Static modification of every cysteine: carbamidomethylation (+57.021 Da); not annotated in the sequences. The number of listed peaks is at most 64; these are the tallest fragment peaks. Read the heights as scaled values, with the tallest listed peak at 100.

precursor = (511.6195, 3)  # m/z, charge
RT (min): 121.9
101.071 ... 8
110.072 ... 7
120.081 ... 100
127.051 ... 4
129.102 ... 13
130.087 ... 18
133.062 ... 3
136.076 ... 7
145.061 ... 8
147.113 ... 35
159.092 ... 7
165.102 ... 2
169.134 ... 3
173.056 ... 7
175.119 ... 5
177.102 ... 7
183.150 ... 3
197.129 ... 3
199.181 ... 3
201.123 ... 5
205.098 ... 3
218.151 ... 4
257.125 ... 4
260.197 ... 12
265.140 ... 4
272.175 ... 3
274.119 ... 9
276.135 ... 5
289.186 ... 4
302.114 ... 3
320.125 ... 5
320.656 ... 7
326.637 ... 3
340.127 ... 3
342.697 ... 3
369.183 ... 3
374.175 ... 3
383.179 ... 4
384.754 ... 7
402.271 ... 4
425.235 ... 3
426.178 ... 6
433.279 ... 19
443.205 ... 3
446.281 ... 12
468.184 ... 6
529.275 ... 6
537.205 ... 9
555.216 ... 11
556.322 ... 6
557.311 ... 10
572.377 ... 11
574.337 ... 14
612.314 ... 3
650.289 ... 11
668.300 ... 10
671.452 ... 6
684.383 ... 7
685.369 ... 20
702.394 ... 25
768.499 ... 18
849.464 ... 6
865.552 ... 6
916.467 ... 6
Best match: DSHQSLPPVGILAAK
Match confidence: confident
Not ruled out: none
Formula: C68H113N19O21; Theoretical neutral mass: 1531.8358 Da; Precursor error: +0.5 ppm; Matched intensity: 39%; Bonds covered: 11 of 14; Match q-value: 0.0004; Observed mass: 1531.837 Da
What each peak is:
* 101.07 = imm. Q
* 110.07 = imm. H
* 129.10 = y1-H2O
* 130.09 = y1-NH3
* 147.11 = y1
* 201.12 = y2-NH3
* 218.15 = y2
* 289.19 = y3
* 340.13 = b3
* 374.18 = b7-H2O++
* 383.18 = b7++
* 384.75 = y8++
* 402.27 = y4
* 433.28 = y9++
* 468.18 = b4
* 537.21 = b5-H2O
* 555.22 = b5
* 572.38 = y6
* 650.29 = b6-H2O
* 668.30 = b6
* 671.45 = y7
* 768.50 = y8
* 865.55 = y9
Probable second peptide in the scan: DGFQQWLK (2+), giving b2 173.06, y2 260.20, b3 320.13, y4 574.34, y5 702.39, y6 849.46

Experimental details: Sample conditions: organism: Gallus gallus; fraction: high-pH fraction 7. The protease here was trypsin. Spectra were recorded on Q Exactive using HCD fragmentation.